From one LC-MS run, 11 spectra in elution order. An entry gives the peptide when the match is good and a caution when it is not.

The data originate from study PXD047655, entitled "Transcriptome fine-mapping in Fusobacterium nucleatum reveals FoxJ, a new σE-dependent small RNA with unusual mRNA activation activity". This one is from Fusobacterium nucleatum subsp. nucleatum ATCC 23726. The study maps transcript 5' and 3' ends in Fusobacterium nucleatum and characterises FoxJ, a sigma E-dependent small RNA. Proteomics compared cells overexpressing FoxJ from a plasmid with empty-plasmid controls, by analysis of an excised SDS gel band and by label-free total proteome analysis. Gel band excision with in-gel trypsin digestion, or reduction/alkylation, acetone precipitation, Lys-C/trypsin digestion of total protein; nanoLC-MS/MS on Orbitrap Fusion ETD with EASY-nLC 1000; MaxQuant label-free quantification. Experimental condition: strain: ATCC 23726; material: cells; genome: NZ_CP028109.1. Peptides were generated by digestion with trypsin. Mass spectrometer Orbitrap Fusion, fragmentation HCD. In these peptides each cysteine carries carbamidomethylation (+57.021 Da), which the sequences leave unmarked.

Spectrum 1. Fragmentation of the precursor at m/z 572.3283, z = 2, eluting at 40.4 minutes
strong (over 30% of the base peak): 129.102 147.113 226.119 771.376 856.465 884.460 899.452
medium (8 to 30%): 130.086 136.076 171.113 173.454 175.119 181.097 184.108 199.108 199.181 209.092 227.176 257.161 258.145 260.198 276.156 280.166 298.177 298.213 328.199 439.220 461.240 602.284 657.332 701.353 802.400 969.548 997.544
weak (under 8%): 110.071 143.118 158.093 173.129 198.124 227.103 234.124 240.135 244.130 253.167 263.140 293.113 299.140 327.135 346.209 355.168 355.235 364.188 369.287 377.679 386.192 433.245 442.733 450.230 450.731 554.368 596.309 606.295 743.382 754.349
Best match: IRDTNGNLLK (90%)
Chemical formula: C48H86N16O16
Backbone bonds with an ion: 4 of 9
Order not shown by the fragments: I1-G6
Matched peaks:
y1-H2O: 129.102
y1-NH3: 130.086
y1: 147.113
b2-NH3: 253.167
y2: 260.198
b7-NH3 2+: 377.679
b7 2+: 386.192
b8 2+: 442.733
b6: 657.332
a7: 743.382
b7-NH3: 754.349
b7: 771.376
a8: 856.465
b8: 884.460
a9: 969.548
b9: 997.544

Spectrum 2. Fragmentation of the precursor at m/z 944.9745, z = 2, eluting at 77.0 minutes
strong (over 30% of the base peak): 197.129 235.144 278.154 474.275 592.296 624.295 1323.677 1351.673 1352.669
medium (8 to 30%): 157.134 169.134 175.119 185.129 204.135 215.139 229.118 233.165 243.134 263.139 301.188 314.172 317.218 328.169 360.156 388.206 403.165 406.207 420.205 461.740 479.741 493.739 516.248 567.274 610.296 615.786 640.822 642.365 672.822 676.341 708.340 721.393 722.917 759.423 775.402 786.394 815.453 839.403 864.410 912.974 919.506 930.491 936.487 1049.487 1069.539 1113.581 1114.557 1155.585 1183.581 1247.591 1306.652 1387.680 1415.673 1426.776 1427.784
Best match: RPMIGM[+15.9949]HFFNPAPVMK (65%); RPM[+15.9949]IGMHFFNPAPVMK (20%)
The site of the modification is ambiguous.
Matched peaks under the best match:
y2: 278.154
internal PVM: 328.169
y4: 474.275
b8 2+: 493.739
b9 2+: 567.274
b10-NH3 2+: 615.786
b10 2+: 624.295
y6: 642.365
b11 2+: 672.822
b12 2+: 708.340
b7-CH4SO: 775.402
b7: 839.403
precursor-CH4SO 2+: 912.974
b9-CH4SO: 1069.539
b10-CH4SO: 1183.581
b10: 1247.591
b12-CH4SO: 1351.673
b12-CH4SO M+1: 1352.669
a12: 1387.680
b12: 1415.673

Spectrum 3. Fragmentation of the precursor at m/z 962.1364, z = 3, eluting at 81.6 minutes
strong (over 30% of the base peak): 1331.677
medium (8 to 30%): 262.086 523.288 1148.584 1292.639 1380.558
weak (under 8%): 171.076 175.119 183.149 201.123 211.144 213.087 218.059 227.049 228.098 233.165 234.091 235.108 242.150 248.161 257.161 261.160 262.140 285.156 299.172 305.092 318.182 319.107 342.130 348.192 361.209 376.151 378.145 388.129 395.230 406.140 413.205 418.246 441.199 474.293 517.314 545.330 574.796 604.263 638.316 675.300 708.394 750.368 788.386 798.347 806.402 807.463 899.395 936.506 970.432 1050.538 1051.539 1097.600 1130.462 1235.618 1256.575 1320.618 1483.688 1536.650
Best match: unassigned
Seems to contain ions of: FLGAGVSYCATCDGAFTK (2+), giving y2 248.161, b2 261.160, b3 318.182, y3 395.230, y5 523.288, y6 638.316, y7 798.347, y8 899.395, y9 970.432, y10 1130.462, y12 1380.558, y14 1536.650

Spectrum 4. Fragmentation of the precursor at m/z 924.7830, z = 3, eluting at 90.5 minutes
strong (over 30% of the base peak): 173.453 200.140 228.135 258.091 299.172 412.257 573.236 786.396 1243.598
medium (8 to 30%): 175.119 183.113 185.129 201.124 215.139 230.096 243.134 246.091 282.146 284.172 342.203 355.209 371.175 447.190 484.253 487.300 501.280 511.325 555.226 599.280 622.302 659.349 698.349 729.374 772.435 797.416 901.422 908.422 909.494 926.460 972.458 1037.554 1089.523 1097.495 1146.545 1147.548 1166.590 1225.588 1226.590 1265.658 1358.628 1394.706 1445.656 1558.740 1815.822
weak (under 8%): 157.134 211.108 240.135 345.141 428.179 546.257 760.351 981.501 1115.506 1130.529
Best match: no confident match
Seems to contain ions of: NIALVTDAGTPCISDPGYEVVDEAHK (3+), giving b2 228.135, y2 284.172, b3 299.172, y3 355.209, b4 412.257, y4 484.253, b5 511.325, y5 599.280, y6 698.349, y7 797.416, y8 926.460, y9 1089.523, y10 1146.545, y11 1243.598, y12 1358.628, y13 1445.656, y14 1558.740, y16 1815.822

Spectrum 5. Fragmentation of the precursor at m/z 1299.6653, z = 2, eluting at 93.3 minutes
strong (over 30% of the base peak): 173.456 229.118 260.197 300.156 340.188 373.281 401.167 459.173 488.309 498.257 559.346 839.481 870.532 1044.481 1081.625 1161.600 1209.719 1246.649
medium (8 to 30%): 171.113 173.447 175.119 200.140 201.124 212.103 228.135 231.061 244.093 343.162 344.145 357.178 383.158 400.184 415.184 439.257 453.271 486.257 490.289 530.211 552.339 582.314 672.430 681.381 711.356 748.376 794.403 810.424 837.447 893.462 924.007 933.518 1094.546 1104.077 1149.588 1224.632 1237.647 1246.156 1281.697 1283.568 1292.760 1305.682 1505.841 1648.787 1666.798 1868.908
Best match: not identified

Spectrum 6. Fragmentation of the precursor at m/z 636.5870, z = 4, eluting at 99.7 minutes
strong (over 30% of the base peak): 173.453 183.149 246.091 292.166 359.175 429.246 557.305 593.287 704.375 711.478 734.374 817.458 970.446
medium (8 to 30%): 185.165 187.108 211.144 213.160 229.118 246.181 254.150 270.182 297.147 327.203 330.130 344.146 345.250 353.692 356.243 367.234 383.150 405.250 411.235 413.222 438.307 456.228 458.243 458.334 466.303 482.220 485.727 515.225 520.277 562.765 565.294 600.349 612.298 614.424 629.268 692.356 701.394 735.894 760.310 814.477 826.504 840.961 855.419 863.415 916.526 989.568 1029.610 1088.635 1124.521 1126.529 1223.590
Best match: YKIDDVEPIMNHVYDPGVLVVK (99%)
Chemical formula: C117H183N27O34S
Backbone bonds with an ion: 14 of 21
Order not shown by the fragments: Y1-K2, D5-V6, P8-I9, M10-H12, G17-V18, V21-K22
Matched peaks:
y2: 246.181
internal PGV: 254.150
internal GVL: 270.182
b2: 292.166
internal DDV: 330.130
internal IDD: 344.146
y3: 345.250
y7 2+: 356.243
b6-NH3 2+: 359.175
internal PGVL: 367.234
internal MNH: 383.150
b3: 405.250
internal PIMN: 456.228
y4: 458.334
internal PGVLV: 466.303
internal MNHV: 482.220
internal HVYD: 515.225
b4: 520.277
internal PIMNH: 593.287
y6: 614.424
internal PIMNHV: 692.356
y7: 711.478
b6: 734.374
y13 2+: 735.894
y8: 826.504
y15 2+: 840.961
b7: 863.415
y9: 989.568
y10: 1088.635

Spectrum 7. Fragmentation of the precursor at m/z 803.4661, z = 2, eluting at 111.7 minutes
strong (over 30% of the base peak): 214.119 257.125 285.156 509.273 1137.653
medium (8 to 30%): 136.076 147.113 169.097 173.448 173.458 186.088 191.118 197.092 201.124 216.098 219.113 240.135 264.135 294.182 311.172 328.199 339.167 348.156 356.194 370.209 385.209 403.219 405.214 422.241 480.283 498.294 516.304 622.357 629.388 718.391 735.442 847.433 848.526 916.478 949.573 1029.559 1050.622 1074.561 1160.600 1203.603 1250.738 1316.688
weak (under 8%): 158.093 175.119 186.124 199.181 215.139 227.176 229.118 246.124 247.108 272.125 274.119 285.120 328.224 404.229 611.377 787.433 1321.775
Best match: VNAAISTTLLISQFK (99%)
Chemical formula: C73H124N18O22
Backbone bonds with an ion: 13 of 14
Order not shown by the fragments: V1-N2
Matched peaks:
y1: 147.113
internal NA-CO: 158.093
internal NA: 186.088
a2: 186.124
b2-NH3: 197.092
internal LL-CO: 199.181
internal IS: 201.124
b2: 214.119
internal TL: 215.139
internal SQ: 216.098
internal LL: 227.176
internal NAA: 257.125
b3: 285.156
y2: 294.182
a4: 328.199
internal TLL: 328.224
b4-NH3: 339.167
b4: 356.194
internal NAAI: 370.209
internal ISTT: 403.219
y3-H2O: 404.229
y3-NH3: 405.214
y3: 422.241
y4: 509.273
y5: 622.357
y6: 735.442
y7: 848.526
y8: 949.573
y9: 1050.622
y10: 1137.653
y11: 1250.738
y12: 1321.775

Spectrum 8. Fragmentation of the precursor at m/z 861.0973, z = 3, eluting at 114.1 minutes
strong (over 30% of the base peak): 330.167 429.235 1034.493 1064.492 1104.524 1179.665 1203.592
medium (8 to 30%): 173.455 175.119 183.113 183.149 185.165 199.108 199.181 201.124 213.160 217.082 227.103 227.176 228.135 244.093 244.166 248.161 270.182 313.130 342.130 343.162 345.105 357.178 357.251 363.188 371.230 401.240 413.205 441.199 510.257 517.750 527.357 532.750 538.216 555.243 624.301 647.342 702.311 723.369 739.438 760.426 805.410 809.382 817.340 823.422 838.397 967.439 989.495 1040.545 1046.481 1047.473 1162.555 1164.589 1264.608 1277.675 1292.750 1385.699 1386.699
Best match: no reliable match
Seems to contain ions of: KLEFEINDDVLSLPEDVNFDTK (3+), giving y2 248.161, y3 363.188, b3 371.230, y4 510.257, y5 624.301, b5 647.342, y6 723.369, b6 760.426, y7 838.397, y8 967.439, b8 989.495, y9 1064.492, b9 1104.524, b10 1203.592, y11 1264.608

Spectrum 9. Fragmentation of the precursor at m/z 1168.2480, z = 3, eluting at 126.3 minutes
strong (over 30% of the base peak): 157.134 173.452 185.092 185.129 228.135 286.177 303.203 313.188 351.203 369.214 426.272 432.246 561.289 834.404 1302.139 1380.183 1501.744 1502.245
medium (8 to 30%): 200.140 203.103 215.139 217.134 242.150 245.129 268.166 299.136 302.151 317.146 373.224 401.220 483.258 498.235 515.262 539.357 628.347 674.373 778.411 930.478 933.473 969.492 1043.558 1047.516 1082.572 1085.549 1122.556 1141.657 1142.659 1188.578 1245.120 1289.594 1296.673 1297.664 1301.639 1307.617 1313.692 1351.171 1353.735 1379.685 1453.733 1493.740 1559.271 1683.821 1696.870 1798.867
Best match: AITTNPFGVNLMLLRPDVEDQMNVCIEEGVK (90%)
Chemical formula: C151H248N40O49S3
Backbone bonds with an ion: 14 of 30
Order not shown by the fragments: A1-I2, T4-N5, P6-F7, N10-M12, L13-M22, G29-K31
Matched peaks:
a2: 157.134
b2: 185.129
b3-H2O: 268.166
b3: 286.177
internal TTN-H2O: 299.136
internal PFG: 302.151
y3: 303.203
internal TTN: 317.146
b4-H2O: 369.214
internal PFGV: 401.220
y4: 432.246
b5-H2O: 483.258
internal PFGVN: 515.262
y5: 561.289
internal PFGVNL: 628.347
y6: 674.373
y7: 834.404
y8: 933.473
y9: 1047.516
y19 2+: 1122.556
y11-NH3: 1289.594
y22 2+: 1301.639
y22 2+ M+1: 1302.139
y23 2+: 1351.171
y24 2+: 1379.685
y24 2+ M+1: 1380.183
y26 2+: 1501.744
y26 2+ M+1: 1502.245

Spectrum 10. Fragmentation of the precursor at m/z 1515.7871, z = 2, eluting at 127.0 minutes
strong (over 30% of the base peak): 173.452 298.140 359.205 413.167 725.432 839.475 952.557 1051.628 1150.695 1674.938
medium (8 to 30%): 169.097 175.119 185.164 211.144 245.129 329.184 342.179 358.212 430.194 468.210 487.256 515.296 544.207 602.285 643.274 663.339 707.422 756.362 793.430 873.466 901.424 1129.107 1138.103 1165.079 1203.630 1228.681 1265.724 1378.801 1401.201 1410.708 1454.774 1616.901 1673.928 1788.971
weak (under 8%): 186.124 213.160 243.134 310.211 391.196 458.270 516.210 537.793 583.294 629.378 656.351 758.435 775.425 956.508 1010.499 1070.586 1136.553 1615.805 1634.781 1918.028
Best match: VLPAEDMPFLEDGTHLDVVLNPLGVPSR (99%)
Chemical formula: C136H216N34O42S
Backbone bonds with an ion: 19 of 27
Order not shown by the fragments: V1-L2, A4-D6, P8-E11, P22-L23, P26-S27
Matched peaks:
internal PA: 169.097
y1: 175.119
a2: 185.164
internal LP: 211.144
b2: 213.160
internal LE: 243.134
y2-NH3: 245.129
internal PAE: 298.140
b3: 310.211
y3-NH3: 342.179
internal PFL: 358.212
y3: 359.205
internal PAED: 413.167
y4: 458.270
internal PFLE: 487.256
y5: 515.296
internal PAEDM: 544.207
internal PFLED: 602.285
y7-H2O: 707.422
y7: 725.432
b7: 756.362
y14 2+: 758.435
y8: 839.475
y9: 952.557
y10: 1051.628
y21-H2O 2+: 1129.107
y21 2+: 1138.103
y11: 1150.695
y22 2+: 1203.630
y12: 1265.724
y13: 1378.801
y26-NH3 2+: 1401.201
y15: 1616.901
y16: 1673.928
y16 M+1: 1674.938
y17: 1788.971

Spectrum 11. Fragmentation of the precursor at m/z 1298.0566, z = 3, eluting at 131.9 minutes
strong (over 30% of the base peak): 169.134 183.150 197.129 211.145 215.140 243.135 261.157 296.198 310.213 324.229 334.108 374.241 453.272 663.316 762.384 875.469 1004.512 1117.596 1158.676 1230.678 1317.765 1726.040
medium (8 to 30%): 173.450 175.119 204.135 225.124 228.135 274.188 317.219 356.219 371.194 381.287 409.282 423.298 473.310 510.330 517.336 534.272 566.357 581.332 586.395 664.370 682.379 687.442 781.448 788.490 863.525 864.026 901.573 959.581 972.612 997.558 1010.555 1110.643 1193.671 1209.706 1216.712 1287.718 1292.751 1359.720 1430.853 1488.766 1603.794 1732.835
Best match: no reliable match